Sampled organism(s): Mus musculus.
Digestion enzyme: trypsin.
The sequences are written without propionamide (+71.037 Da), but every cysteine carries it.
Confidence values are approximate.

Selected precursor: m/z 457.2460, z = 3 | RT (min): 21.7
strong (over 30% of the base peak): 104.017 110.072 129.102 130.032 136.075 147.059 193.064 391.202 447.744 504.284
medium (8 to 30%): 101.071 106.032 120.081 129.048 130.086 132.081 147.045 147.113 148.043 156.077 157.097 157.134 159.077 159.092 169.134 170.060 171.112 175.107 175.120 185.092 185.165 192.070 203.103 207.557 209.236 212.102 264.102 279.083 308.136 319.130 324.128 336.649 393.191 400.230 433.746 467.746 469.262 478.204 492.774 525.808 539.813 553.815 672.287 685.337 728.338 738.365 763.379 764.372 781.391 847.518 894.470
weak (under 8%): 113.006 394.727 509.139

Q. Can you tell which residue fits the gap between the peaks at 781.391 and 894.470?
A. With a residue mass of 113.084, leucine or isoleucine (L/I) matches the gap of 113.079.

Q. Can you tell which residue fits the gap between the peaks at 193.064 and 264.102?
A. The difference is 71.038, which corresponds to alanine (A), residue mass 71.037.

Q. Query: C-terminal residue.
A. Cysteine (C).

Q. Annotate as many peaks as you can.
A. 101.071 (imm Q) | 110.072 (imm H) | 175.107 (a2) | 185.092 (b2-H2O) | 193.064 (y1) | 203.103 (b2) | 264.102 (y2) | 391.202 (b7²⁺) | 447.744 (b8²⁺) | 504.284 (b9²⁺) | 553.815 (b10²⁺) | 763.379 (b7-H2O) | 764.372 (b7-NH3) | 781.391 (b7) | 894.470 (b8)

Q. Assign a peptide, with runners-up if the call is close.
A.
1) TTQANKHIIVAC - very strong, 99%

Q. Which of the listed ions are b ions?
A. b2, b7, b8, b9 and b10.

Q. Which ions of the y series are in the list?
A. y1 and y2.

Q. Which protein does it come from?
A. Ribonuclease pancreatic (RNASE1, P61823, Bos taurus), residues 125 to 136.